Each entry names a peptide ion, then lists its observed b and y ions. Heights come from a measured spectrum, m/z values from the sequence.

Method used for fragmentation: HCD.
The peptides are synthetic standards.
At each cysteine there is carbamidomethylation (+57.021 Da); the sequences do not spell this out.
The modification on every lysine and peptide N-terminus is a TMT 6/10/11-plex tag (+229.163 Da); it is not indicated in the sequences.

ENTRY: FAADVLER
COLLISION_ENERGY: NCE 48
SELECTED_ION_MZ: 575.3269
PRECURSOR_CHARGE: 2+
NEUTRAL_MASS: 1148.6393
m/z | rel_int | assignment
:-: | :-: | :-:
175.119 | 64.0 | y(1)
304.162 | 6.0 | y(2)
377.239 | 18.0 | b(1)
417.246 | 5.0 | y(3)
448.276 | 16.0 | b(2)
516.314 | 40.0 | y(4)
519.313 | 12.0 | b(3)
631.341 | 3.0 | y(5)
634.340 | 100.0 | b(4)
702.378 | 2.0 | y(6)
733.408 | 12.0 | b(5)
773.415 | 4.0 | y(7)

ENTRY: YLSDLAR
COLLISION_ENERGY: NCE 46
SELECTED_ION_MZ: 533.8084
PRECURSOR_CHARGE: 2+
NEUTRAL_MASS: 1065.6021
m/z | rel_int | assignment
:-: | :-: | :-:
175.119 | 100.0 | y(1)
246.156 | 9.0 | y(2)
359.240 | 57.0 | y(3)
393.234 | 38.0 | b(1)
474.267 | 3.0 | y(4)
506.318 | 18.0 | b(2)
561.299 | 7.0 | y(5)
593.350 | 12.0 | b(3)
674.383 | 6.0 | y(6)
708.377 | 92.0 | b(4)
821.461 | 5.0 | b(5)

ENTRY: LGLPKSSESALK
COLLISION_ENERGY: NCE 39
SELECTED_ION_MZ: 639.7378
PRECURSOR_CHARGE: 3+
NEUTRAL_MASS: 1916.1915
m/z | rel_int | assignment
:-: | :-: | :-:
343.254 | 43.0 | b(1)
376.276 | 54.0 | y(1)
400.276 | 61.0 | b(2)
484.339 | 20.0 | b(5) 2+
489.360 | 23.0 | y(2)
513.360 | 68.0 | b(3)
527.855 | 9.0 | b(6) 2+
560.397 | 14.0 | y(3)
571.371 | 8.0 | b(7) 2+
635.892 | 28.0 | b(8) 2+
647.429 | 33.0 | y(4)
654.400 | 5.0 | y(8) 2+
679.408 | 21.0 | b(9) 2+
702.927 | 100.0 | y(9) 2+
714.927 | 26.0 | b(10) 2+
759.469 | 12.0 | y(10) 2+
771.469 | 12.0 | b(11) 2+
776.472 | 8.0 | y(5)
787.980 | 39.0 | y(11) 2+
863.504 | 14.0 | y(6)
950.536 | 16.0 | y(7)
967.670 | 2.0 | b(5)
1404.846 | 3.0 | y(9)

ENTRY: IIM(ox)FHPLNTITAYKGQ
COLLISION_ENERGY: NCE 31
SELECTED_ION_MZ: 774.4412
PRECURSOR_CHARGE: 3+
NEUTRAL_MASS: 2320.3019
m/z | rel_int | assignment
:-: | :-: | :-:
147.076 | 7.0 | y(1)
343.254 | 11.0 | b(1)
444.254 | 51.0 | b(5) 2+
448.756 | 2.0 | y(6) 2+
456.338 | 6.0 | b(2)
492.781 | 11.0 | b(6) 2+
549.323 | 34.0 | b(7) 2+
561.356 | 27.0 | y(3)
603.374 | 12.0 | b(3)
606.344 | 39.0 | b(8) 2+
656.868 | 31.0 | b(9) 2+
713.410 | 15.0 | b(10) 2+
717.911 | 23.0 | y(11) 2+
724.419 | 37.0 | y(4)
750.442 | 30.0 | b(4)
763.934 | 9.0 | b(11) 2+
786.441 | 4.0 | y(12) 2+
795.456 | 39.0 | y(5)
799.452 | 7.0 | b(12) 2+
887.501 | 55.0 | b(5)
896.504 | 100.0 | y(6)
990.035 | 3.0 | y(15) 2+
1009.588 | 29.0 | y(7)
1110.636 | 22.0 | y(8)
1224.679 | 31.0 | y(9)
1337.763 | 4.0 | y(10)
1434.815 | 14.0 | y(11)

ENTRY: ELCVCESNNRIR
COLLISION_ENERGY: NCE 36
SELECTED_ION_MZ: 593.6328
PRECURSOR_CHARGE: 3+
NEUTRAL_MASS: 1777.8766
m/z | rel_int | assignment
:-: | :-: | :-:
175.119 | 72.0 | y(1)
222.656 | 4.0 | y(3) 2+
279.677 | 6.0 | y(4) 2+
288.203 | 14.0 | y(2)
336.699 | 4.0 | y(5) 2+
359.213 | 30.0 | b(1)
380.215 | 57.0 | y(6) 2+
444.304 | 8.0 | y(3)
444.736 | 5.0 | y(7) 2+
472.297 | 49.0 | b(2)
524.751 | 6.0 | y(8) 2+
574.285 | 9.0 | y(9) 2+
632.328 | 100.0 | b(3)
654.301 | 11.0 | y(10) 2+
672.390 | 4.0 | y(5)
710.843 | 33.0 | y(11) 2+
731.396 | 56.0 | b(4)
746.348 | 43.0 | b(10) 2+
759.422 | 12.0 | y(6)
802.890 | 24.0 | b(11) 2+
888.465 | 6.0 | y(7)
891.427 | 18.0 | b(5)
1020.469 | 16.0 | b(6)
1048.495 | 8.0 | y(8)
1107.501 | 4.0 | b(7)
1147.564 | 3.0 | y(9)
1221.544 | 2.0 | b(8)
1307.594 | 2.0 | y(10)
1335.587 | 2.0 | b(9)
1420.678 | 1.0 | y(11)

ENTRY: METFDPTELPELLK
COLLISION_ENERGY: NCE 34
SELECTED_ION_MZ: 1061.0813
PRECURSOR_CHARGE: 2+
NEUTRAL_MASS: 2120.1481
m/z | rel_int | assignment
:-: | :-: | :-:
361.211 | 12.0 | b(1)
376.276 | 27.0 | y(1)
489.360 | 12.0 | y(2)
490.253 | 18.0 | b(2)
591.301 | 12.0 | b(3)
602.444 | 13.0 | y(3)
738.369 | 11.0 | b(4)
828.539 | 47.0 | y(5)
853.396 | 100.0 | b(5)
941.623 | 10.0 | y(6)
1051.497 | 3.0 | b(7)
1070.666 | 4.0 | y(7)
1171.714 | 2.0 | y(8)
1180.539 | 14.0 | b(8)
1268.766 | 47.0 | y(9)
1293.623 | 16.0 | b(9)
1383.793 | 5.0 | y(10)
1519.719 | 2.0 | b(11)
1530.862 | 2.0 | y(11)
1631.909 | 1.0 | y(12)
1745.887 | 1.0 | b(13)
1760.952 | 1.0 | y(13)

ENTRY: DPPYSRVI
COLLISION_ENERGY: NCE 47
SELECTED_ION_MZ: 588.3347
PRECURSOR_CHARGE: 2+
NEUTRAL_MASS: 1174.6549
m/z | rel_int | assignment
:-: | :-: | :-:
132.102 | 2.0 | y(1)
231.170 | 7.0 | y(2)
345.197 | 100.0 | b(1)
387.271 | 4.0 | y(3)
442.250 | 43.0 | b(2)
473.253 | 3.0 | b(6) 2+
474.303 | 4.0 | y(4)
539.303 | 2.0 | b(3)
637.367 | 5.0 | y(5)
702.366 | 13.0 | b(4)
734.420 | 11.0 | y(6)
789.398 | 3.0 | b(5)
831.472 | 69.0 | y(7)

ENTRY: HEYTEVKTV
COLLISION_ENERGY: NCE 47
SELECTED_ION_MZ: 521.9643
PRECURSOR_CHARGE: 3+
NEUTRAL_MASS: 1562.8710
m/z | rel_int | assignment
:-: | :-: | :-:
110.071 | 3.0 | H immonium
118.086 | 5.0 | y(1)
184.118 | 13.0 | b(1) 2+
219.134 | 11.0 | y(2)
248.639 | 20.0 | b(2) 2+
330.171 | 10.0 | b(3) 2+
338.234 | 1.0 | y(4) 2+
367.229 | 100.0 | b(1)
380.695 | 3.0 | b(4) 2+
445.216 | 1.0 | b(5) 2+
496.272 | 98.0 | b(2)
576.392 | 31.0 | y(3)
659.335 | 16.0 | b(3)
675.460 | 9.0 | y(4)
760.383 | 6.0 | b(4)
804.503 | 4.0 | y(5)
889.425 | 6.0 | b(5)
905.551 | 1.0 | y(6)
988.494 | 1.0 | b(6)

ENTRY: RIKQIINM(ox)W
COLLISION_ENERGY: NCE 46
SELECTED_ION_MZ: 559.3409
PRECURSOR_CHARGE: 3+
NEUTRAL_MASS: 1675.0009
m/z | rel_int | assignment
:-: | :-: | :-:
193.639 | 10.4 | b(1) 2+
205.097 | 33.8 | y(1)
386.271 | 31.2 | b(1)
428.810 | 33.8 | b(3) 2+
492.840 | 100.0 | b(4) 2+
499.355 | 16.9 | b(2)
549.382 | 70.1 | b(5) 2+
605.924 | 24.7 | b(6) 2+
662.945 | 57.1 | b(7) 2+
984.672 | 9.1 | b(4)
1097.756 | 9.1 | b(5)

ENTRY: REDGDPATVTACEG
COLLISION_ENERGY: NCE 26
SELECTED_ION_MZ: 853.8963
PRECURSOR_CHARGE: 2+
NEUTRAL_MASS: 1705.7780
m/z | rel_int | assignment
:-: | :-: | :-:
365.113 | 16.0 | y(3)
386.271 | 3.0 | b(1)
436.150 | 5.0 | y(4)
536.267 | 5.0 | b(8) 2+
537.197 | 10.0 | y(5)
585.801 | 10.0 | b(9) 2+
630.341 | 16.0 | b(3)
636.325 | 12.0 | b(10) 2+
671.844 | 13.0 | b(11) 2+
751.859 | 17.0 | b(12) 2+
802.389 | 100.0 | b(5)
816.380 | 42.0 | b(13) 2+
905.403 | 57.0 | y(9)
970.479 | 4.0 | b(7)
1170.595 | 7.0 | b(9)

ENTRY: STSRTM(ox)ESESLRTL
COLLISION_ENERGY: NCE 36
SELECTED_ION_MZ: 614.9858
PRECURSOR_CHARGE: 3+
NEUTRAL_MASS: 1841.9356
m/z | rel_int | assignment
:-: | :-: | :-:
233.150 | 60.0 | y(2)
317.202 | 20.0 | b(1)
331.195 | 60.0 | b(4) 2+
389.251 | 20.0 | y(3)
505.282 | 40.0 | b(3)
519.758 | 20.0 | b(7) 2+
589.367 | 100.0 | y(5)
627.795 | 60.0 | b(9) 2+
671.311 | 60.0 | b(10) 2+
718.409 | 60.0 | y(6)
727.853 | 40.0 | b(11) 2+
805.441 | 100.0 | y(7)
934.484 | 40.0 | y(8)

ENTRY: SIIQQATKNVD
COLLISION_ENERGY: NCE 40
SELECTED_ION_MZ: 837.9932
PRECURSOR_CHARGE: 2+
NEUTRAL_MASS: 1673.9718
m/z | rel_int | assignment
:-: | :-: | :-:
317.202 | 100.0 | b(1)
430.286 | 88.0 | b(2)
543.370 | 50.0 | b(3)
664.919 | 10.0 | b(8) 2+
671.429 | 40.0 | b(4)
704.414 | 15.0 | y(4)
721.940 | 9.0 | b(9) 2+
771.474 | 10.0 | b(10) 2+
799.488 | 35.0 | b(5)
805.462 | 20.0 | y(5)
870.525 | 18.0 | b(6)
876.499 | 17.0 | y(6)
971.572 | 12.0 | b(7)
1004.557 | 9.0 | y(7)
1132.616 | 7.0 | y(8)